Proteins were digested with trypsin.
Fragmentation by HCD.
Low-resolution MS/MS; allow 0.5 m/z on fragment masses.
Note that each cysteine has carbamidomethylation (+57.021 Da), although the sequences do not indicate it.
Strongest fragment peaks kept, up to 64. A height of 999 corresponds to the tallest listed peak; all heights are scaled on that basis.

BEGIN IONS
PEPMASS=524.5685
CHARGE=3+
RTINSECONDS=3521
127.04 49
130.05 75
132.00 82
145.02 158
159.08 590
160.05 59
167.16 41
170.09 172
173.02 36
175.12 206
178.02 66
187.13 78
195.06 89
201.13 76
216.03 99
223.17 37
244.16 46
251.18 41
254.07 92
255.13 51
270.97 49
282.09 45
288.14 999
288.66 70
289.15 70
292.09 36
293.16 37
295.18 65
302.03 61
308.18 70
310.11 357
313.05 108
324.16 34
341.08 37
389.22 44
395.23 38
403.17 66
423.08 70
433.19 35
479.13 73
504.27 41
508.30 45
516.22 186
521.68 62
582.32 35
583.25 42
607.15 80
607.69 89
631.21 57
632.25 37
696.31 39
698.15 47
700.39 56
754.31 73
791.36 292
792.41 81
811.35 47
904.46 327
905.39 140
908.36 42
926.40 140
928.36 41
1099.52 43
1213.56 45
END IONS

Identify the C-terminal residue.
Arginine (R)

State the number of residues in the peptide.
It has 13 residues.

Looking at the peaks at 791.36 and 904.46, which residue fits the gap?
Here the gap is 113.10, a match for leucine or isoleucine (L/I) with its residue mass of 113.08.

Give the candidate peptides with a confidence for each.
DGWDGHLCDLDIR (confidence 99%)

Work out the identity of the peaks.
145.02	a2
159.08	imm W
173.02	b2
175.12	y1
288.14	y2
341.08	b3-H2O
403.17	y3
516.22	y4
607.69	y10++
700.39	y11++
791.36	y6
792.41	y6 13C
904.46	y7
905.39	y7 13C
1213.56	y10

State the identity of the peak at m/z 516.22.
Ion: y4. m/z: 516.22. Corresponds to the last 4 residues (LDIR), charge 1+.